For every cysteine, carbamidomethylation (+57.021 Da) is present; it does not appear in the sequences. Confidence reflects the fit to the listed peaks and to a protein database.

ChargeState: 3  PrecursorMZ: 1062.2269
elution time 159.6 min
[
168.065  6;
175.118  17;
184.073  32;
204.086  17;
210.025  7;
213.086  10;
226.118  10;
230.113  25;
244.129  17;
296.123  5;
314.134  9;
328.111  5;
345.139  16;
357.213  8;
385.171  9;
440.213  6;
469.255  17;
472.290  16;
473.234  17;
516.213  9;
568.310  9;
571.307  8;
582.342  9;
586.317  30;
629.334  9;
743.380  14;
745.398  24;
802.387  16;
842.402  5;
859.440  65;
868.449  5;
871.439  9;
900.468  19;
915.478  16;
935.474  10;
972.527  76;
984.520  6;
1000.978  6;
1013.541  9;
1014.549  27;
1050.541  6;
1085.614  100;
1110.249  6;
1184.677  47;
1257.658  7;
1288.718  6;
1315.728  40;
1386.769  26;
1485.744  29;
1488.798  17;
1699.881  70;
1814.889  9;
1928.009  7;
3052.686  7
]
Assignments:
| m/z | ion |
|---|---|
| 175.12 | y1+ |
| 469.26 | y3+ |
| 582.34 | y4+ |
| 745.40 | y5+ |
| 859.44 | y6+ |
| 972.53 | y7+ |
| 1085.61 | y8+ |
| 1184.68 | y9+ |
| 1315.73 | y10+ |
| 1386.77 | y11+ |
| 1699.88 | y14+ |
| 1814.89 | y15+ |
| 1928.01 | y16+ |
| 230.11 | b2+ |
| 345.14 | b3+ |
| 473.23 | b4+ |
| 586.32 | b5+ |
| 802.39 | b7+ |
| 915.48 | b8+ |
| 1014.55 | b9+ |
| 1257.66 | b11+ |
| 629.33 | b11++ |
| 743.38 | b13++ |
| 935.47 | b17++ |
| 1000.98 | b18++ |
| 1050.54 | b19++ |
| 213.09 | b2-NH3+ |
| 328.11 | b3-NH3+ |
| 568.31 | b5-H2O+ |
| 244.13 | int(DK) |
| 296.12 | int(PDT-H2O) |
| 314.13 | int(PDT) |
| 357.21 | int(DKI) |
| 385.17 | int(PDTA) |
| 516.21 | int(PDTAM) |
Best match: TQDKITDIVKDLDPDTAMVLINYIFFR
Probability: 99%
PTMs: none; Chemical formula: C145H230N34O44S; Precursor error: +2.0 ppm; Backbone bonds with an ion: 20 of 26; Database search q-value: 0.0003; Protein: Alpha-1-antitrypsin homolog (LOC106608112, A0A1S3SAE4); Protein's organism: Salmo salar; Measured neutral mass: 3183.659 Da

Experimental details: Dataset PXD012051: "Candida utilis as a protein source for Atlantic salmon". The origin of the sample is Salmo salar. Sample details: material: blood plasma. The protease here was trypsin. The experiment used Q Exactive as its mass spectrometer.